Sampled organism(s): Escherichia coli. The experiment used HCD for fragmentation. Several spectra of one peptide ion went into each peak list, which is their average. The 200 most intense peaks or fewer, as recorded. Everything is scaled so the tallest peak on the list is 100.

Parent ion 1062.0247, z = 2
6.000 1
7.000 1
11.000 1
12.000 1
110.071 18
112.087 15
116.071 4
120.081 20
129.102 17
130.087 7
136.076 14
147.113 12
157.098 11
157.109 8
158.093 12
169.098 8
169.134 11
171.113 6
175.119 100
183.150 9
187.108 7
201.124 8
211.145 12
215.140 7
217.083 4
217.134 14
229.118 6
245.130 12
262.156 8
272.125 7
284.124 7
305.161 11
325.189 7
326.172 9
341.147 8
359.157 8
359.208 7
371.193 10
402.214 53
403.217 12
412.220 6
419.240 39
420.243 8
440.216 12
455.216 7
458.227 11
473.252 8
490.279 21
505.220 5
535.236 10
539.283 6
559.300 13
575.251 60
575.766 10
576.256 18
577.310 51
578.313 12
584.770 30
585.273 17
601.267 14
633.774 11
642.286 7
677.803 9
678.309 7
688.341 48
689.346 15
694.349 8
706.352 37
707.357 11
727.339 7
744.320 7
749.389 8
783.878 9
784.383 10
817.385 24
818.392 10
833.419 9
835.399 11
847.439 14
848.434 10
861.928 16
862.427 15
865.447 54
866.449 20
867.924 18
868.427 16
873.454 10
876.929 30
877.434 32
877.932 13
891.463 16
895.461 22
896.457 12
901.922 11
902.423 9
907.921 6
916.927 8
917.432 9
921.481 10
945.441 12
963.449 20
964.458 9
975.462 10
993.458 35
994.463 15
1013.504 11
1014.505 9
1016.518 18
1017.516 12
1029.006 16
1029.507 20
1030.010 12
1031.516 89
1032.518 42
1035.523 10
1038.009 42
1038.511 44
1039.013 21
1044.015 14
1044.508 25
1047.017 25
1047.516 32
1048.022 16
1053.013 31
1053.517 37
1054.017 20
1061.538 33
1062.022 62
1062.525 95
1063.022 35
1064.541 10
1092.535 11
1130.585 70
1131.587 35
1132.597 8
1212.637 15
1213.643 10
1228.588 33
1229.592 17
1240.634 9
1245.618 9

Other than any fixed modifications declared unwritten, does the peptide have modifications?
Yes, specifically a potassium ion in place of a proton on D10.

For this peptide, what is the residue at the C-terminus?
Arginine (R).

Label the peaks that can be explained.
m/z 175.119: y1 +R
m/z 419.240: y3 +PF
m/z 490.279: y4 +A
m/z 577.310: y5 +S
m/z 706.352: y6 +E
m/z 835.399: y7 +E
m/z 1031.516: y9 +PV
m/z 1130.585: y10 +V
m/z 642.286: y11^2+ +D[Cation:K]
m/z 677.803: y12^2+ +A
m/z 727.339: y13^2+ +V
m/z 783.878: y14^2+ +L
m/z 833.419: y15^2+ +V
m/z 876.929: y16^2+ +S
m/z 157.098: b2 +VG
m/z 371.193: b4 +VD
m/z 458.227: b5 +S
m/z 993.458: b10
m/z 1092.535: b11 +V
m/z 157.109: y1-H2O
m/z 158.093: y1-NH3
m/z 305.161: y2-NH3
m/z 402.214: y3-NH3
m/z 473.252: y4-NH3
m/z 559.300: y5-H2O
m/z 688.341: y6-H2O
m/z 817.385: y7-H2O
m/z 1013.504: y9-H2O
m/z 633.774: y11-NH3^2+
m/z 867.924: y16-H2O^2+
m/z 440.216: b5-H2O
m/z 539.283: b6-H2O
m/z 975.462: b10-H2O
m/z 129.102: a2
m/z 1064.541: a11
m/z 1053.013: precursor-H2O^2+
m/z 1062.022: precursor^2+
m/z 169.098: internal AP
m/z 171.113: internal VA
m/z 187.108: internal SV
m/z 201.124: internal VE-CO
m/z 217.083: internal ES
m/z 217.134: internal PF-CO
m/z 229.118: internal VE
m/z 245.130: internal PF
m/z 272.125: internal GVD
m/z 326.172: internal PVE
m/z 359.157: internal GVDS
m/z 455.216: internal PVEE
m/z 112.087: imm. R-NH3
m/z 120.081: imm. F
m/z 403.217: y3-NH3 iso1
m/z 420.243: y3 iso1
m/z 578.313: y5 iso1
m/z 678.309: y12^2+ iso1
m/z 689.346: y6-H2O iso1
m/z 707.357: y6 iso1
m/z 784.383: y14^2+ iso1
m/z 818.392: y7-H2O iso1
m/z 868.427: y16-H2O^2+ iso1
m/z 877.434: y16^2+ iso1
m/z 877.932: y16^2+ iso2
m/z 994.463: b10 iso1
m/z 1014.505: y9-H2O iso1
m/z 1032.518: y9 iso1
m/z 1053.517: precursor-H2O^2+ iso1
m/z 1054.017: precursor-H2O^2+ iso2
m/z 1062.525: precursor^2+ iso1
m/z 1063.022: precursor^2+ iso2
m/z 1131.587: y10 iso1
m/z 1132.597: y10 iso2

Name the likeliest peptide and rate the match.
VGVDSVLVADVPVEESAPFR with a potassium ion in place of a proton (+37.956 Da); the site is not settled (almost certain, 99%)

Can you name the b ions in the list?
b2, b4, b5, b10 and b11.